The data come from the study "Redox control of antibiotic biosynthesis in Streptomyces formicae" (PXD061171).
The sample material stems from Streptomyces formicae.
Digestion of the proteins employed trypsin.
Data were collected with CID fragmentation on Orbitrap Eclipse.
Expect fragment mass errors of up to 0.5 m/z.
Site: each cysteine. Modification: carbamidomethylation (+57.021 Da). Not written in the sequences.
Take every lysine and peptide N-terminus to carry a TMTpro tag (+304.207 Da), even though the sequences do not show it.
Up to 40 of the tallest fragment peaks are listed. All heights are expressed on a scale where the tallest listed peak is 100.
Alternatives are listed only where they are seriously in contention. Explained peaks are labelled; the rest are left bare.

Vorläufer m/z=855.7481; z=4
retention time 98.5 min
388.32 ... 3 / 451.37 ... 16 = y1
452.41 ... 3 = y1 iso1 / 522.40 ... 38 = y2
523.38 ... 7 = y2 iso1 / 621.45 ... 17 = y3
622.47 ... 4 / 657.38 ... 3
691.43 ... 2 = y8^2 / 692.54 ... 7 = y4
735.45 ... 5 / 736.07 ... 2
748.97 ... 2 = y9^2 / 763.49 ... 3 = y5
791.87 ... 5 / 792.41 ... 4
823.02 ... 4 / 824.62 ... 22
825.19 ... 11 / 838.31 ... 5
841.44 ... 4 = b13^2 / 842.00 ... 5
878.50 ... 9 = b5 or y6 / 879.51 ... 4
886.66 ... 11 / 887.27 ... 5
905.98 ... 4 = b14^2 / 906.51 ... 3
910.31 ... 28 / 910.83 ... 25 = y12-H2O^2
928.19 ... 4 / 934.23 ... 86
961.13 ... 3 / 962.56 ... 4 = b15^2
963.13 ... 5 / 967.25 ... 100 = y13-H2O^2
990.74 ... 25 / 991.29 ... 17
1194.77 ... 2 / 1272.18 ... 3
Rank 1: TM[Oxidation]PDLPPQIGVLVELDKADAAVAK
Chance of being right: 90%
Also possible: nothing close
Mods: oxidation on M2
Monoisotopic mass: 3418.9567 Da
Error: +1.9 ppm
Bonds covered: 9 of 23
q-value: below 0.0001
From protein: Elongation factor Ts (tsf, A0A291QGI1)
Organism: Streptomyces formicae